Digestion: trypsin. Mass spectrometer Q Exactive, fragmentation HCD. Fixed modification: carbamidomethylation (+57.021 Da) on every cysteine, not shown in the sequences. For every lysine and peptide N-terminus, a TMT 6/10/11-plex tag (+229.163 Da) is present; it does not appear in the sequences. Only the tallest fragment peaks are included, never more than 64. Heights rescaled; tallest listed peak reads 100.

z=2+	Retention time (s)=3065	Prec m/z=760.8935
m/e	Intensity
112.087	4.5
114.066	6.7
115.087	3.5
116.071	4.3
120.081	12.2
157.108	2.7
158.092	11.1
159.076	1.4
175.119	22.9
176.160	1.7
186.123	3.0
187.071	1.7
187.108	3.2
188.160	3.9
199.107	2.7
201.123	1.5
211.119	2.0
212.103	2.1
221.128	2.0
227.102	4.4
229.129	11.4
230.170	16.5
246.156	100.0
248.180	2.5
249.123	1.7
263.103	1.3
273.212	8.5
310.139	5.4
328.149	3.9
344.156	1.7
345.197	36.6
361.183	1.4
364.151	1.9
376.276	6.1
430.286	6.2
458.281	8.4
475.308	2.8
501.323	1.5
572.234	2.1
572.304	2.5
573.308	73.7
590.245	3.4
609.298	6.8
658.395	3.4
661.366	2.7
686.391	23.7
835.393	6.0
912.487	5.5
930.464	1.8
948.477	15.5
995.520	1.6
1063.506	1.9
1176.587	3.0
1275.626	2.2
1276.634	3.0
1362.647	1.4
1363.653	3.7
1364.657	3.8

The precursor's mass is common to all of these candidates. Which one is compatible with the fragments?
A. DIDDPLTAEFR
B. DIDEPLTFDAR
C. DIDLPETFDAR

Candidate C: DIDLPETFDAR. A count of matched b and y ions gives 7 for A, 12 for B and 14 for C.

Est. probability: 0.99
Ions assigned:
m/z 175.119: y1
m/z 246.156: y2
m/z 361.183: y3
m/z 609.298: y5
m/z 835.393: y7
m/z 948.477: y8
m/z 1063.506: y9
m/z 1176.587: y10
m/z 345.197: b1
m/z 458.281: b2
m/z 573.308: b3
m/z 686.391: b4
m/z 912.487: b6
m/z 1275.626: b9
m/z 157.108: y1-H2O
m/z 158.092: y1-NH3
m/z 229.129: y2-NH3
m/z 344.156: y3-NH3
m/z 930.464: y8-H2O
m/z 995.520: b7-H2O
m/z 430.286: a2
m/z 658.395: a4
m/z 159.076: int DA-CO
m/z 187.071: int DA
m/z 199.107: int PE-CO
m/z 221.128: int TF-CO
m/z 227.102: int PE
m/z 249.123: int TF
m/z 263.103: int FD
m/z 310.139: int PET-H2O
m/z 328.149: int PET
m/z 364.151: int TFD
m/z 590.245: int PETFD
m/z 112.087: imm. R-NH3
m/z 120.081: imm. F
m/z 230.170: tag ion
m/z 1276.634: b9 M+1